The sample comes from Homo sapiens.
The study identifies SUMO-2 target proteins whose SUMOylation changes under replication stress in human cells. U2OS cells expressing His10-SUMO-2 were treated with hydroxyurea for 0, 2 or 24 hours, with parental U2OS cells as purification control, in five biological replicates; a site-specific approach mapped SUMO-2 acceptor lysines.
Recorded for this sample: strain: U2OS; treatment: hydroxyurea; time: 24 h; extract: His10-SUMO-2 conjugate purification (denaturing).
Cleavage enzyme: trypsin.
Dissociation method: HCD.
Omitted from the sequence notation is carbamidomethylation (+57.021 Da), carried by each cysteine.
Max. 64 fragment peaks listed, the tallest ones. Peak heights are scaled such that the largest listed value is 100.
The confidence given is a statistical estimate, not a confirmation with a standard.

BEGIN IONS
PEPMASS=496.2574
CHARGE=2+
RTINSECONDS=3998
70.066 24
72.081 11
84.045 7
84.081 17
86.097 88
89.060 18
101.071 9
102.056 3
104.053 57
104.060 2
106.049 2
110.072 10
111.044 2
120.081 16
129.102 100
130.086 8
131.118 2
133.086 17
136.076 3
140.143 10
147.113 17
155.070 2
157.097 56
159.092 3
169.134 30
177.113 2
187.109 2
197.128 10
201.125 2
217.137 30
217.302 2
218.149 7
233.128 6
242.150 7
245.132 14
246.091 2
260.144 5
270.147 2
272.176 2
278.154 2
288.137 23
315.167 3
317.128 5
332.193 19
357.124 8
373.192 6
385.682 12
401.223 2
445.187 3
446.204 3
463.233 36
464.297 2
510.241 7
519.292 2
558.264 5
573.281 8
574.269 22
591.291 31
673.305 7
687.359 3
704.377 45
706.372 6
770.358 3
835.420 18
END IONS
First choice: (+43.01)-LMLQMNAK (high, 99%)
Modifications: carbamylation on the N-terminus
Mass error: +1.2 ppm
Bond coverage: 7 of 7
Protein: M-phase phosphoprotein 6 (MPHOSPH6, Q99547)
Organism: Homo sapiens
Measured neutral mass: 990.500 Da
Residues the ladder does not order: none
Fragment matches:
immonium Q-NH3 84.045
immonium K-NH3 84.081
immonium L/I 86.097
immonium Q 101.071
immonium M 104.053
a(1) 129.102
y(1)-NH3 130.086
y(1) 147.113
b(1) 157.097
y(2)-NH3 201.125
ML-CO internal 217.137
y(2) 218.149
LQ internal 242.150
ML internal 245.132
MN internal 246.091
a(2) 260.144
b(2) 288.137
y(3)-NH3 315.167
MNA internal 317.128
y(3) 332.193
MLQ internal 373.192
b(3) 401.223
QMNA internal 445.187
y(4)-NH3 446.204
y(4) 463.233
y(5)-NH3 574.269
y(5) 591.291
y(6) 704.377
y(7) 835.420